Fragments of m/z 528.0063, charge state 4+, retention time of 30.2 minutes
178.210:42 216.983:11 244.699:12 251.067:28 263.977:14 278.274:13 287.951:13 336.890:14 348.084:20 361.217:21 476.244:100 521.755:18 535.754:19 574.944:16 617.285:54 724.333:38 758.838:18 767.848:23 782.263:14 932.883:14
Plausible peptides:
- SEEHLRNGFYVDSVDSVR, 90%
Modified residues: none
Calculated monoisotopic mass: 2107.9923 Da
Measured neutral mass: 2107.996 Da
Stretches of unproven order: S1-F9, V11-D12, S16-R18
Peak assignments:
  361.22 y3
  476.24 y4
  535.75 b9^2+
  617.29 b10^2+
  724.33 b12^2+
  758.84 b13-H2O^2+
  767.85 b13^2+

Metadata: The sample was sourced from Mycolicibacterium smegmatis. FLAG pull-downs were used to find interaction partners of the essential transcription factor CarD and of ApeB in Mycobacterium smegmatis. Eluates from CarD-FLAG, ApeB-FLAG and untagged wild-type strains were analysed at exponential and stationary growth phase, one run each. Conditions of this sample: material: cells; genotype: wild type (untagged); time: exponential phase (6 h); medium: Middlebrook 7H9 with 0.2% glycerol and 0.05% Tween 80; extract: anti-FLAG immunoprecipitation eluate. Proteins were subjected to digestion with trypsin. How were the spectra acquired? On Orbitrap Fusion Lumos, using HCD.